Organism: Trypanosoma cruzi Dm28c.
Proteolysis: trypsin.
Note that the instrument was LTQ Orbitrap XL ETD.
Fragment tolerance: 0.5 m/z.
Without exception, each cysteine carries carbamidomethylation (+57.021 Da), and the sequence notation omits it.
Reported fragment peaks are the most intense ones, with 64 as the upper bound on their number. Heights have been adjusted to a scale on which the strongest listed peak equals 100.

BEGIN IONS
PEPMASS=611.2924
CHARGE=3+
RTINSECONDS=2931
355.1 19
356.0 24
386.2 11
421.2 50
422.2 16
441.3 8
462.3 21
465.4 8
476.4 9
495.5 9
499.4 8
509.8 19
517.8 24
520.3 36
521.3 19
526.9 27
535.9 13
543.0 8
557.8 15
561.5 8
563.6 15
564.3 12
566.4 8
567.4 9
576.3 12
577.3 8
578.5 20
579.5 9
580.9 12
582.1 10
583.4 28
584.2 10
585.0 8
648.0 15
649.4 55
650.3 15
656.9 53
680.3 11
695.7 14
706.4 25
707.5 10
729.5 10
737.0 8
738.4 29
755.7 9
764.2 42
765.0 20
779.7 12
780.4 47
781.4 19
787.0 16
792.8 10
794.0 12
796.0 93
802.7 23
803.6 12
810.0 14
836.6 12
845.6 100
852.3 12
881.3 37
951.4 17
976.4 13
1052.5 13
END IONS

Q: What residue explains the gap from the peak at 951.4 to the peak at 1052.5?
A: Subtraction gives 101.1, which matches the residue mass of threonine (T) (101.0).

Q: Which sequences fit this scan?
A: AAVDEDHNVTMEVFVR, 0.99

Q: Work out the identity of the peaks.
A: y3+ (421.2) | y4+ (520.3) | y5+ (649.4) | y6+ (780.4) | y7++ (441.3) | y13++ (796.0) | y14++ (845.6) | b8+ (852.3) | b9+ (951.4) | b9++ (476.4) | b10+ (1052.5) | b10++ (526.9) | b12++ (656.9) | b13++ (706.4) | b14++ (779.7) | b10-H2O++ (517.8) | b7+ or y12++ (738.4) | y15++ or y7+ (881.3) | y3+ isotope (422.2) | y5+ isotope (650.3) | y6+ isotope (781.4)

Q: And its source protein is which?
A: Retrotransposon hot spot (RHS) protein (TCDM_12050, V5AYV3), residues 89 to 104.

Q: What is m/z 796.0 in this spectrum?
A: Peak at m/z 796.0, assigned y13++: the last 13 residues (DEDHNVTMEVFVR), charge 2+.

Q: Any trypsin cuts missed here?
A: No missed sites.

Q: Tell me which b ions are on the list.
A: b8, b9, b10, b12, b13 and b14.